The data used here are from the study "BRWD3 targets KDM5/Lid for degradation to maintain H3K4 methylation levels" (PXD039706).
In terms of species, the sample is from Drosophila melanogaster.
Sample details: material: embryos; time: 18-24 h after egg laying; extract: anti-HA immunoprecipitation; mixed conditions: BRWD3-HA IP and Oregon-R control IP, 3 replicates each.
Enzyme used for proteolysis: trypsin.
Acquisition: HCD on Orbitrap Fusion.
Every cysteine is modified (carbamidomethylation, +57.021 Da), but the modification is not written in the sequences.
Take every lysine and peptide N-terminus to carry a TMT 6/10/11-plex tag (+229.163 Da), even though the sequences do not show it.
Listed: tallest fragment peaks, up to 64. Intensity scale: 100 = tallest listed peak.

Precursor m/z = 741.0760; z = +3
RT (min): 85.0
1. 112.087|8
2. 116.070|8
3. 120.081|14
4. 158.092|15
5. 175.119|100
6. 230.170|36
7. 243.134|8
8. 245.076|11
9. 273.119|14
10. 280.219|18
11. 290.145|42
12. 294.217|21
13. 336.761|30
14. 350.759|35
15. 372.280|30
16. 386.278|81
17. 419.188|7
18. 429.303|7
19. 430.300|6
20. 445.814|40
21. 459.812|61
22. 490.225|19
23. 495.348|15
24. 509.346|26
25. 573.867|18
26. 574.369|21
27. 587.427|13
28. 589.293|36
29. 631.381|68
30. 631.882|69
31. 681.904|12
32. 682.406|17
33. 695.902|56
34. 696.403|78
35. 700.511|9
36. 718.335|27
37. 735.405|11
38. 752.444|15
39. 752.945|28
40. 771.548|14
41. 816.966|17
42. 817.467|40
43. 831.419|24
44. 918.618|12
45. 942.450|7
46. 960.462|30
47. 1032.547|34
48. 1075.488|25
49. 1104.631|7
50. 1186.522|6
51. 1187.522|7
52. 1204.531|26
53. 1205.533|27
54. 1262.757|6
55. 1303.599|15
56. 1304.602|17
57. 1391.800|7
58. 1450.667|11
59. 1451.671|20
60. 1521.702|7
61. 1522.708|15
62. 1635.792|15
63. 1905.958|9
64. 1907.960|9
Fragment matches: [(175.12, "y1+"), (290.15, "y2+"), (419.19, "y3+"), (490.23, "y4+"), (589.29, "y5+"), (718.34, "y6+"), (831.42, "y7+"), (960.46, "y8+"), (1075.49, "y9+"), (1204.53, "y10+"), (1303.60, "y11+"), (1450.67, "y12+"), (1521.70, "y13+"), (587.43, "b1+"), (294.22, "b1++"), (700.51, "b2+"), (350.76, "b2++"), (771.55, "b3+"), (386.28, "b3++"), (918.62, "b4+"), (459.81, "b4++"), (509.35, "b5++"), (573.87, "b6++"), (631.38, "b7++"), (695.90, "b8++"), (752.44, "b9++"), (816.97, "b10++"), (158.09, "y1-NH3+"), (273.12, "y2-NH3+"), (942.45, "y8-H2O+"), (1186.52, "y10-H2O+"), (735.41, "precursor-NH3+++"), (243.13, "int EL"), (245.08, "int ED"), (112.09, "imm R-NH3"), (120.08, "imm F"), (230.17, "cleaved tag"), (574.37, "b6++ isotope"), (631.88, "b7++ isotope"), (696.40, "b8++ isotope"), (1187.52, "y10-H2O+ isotope"), (1205.53, "y10+ isotope"), (1304.60, "y11+ isotope")]
Proposed sequence: KLAFVEDELEVAEDR (0.99)
Modifications: only the fixed ones
Molecular formula: C93[13C]8H163N21[15N]2O32
Monoisotopic mass: 2220.2044 Da
Mass error: +0.8 ppm
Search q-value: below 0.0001
Protein: Tropomyosin-2 (Tm2, P09491)
Residues: 168-182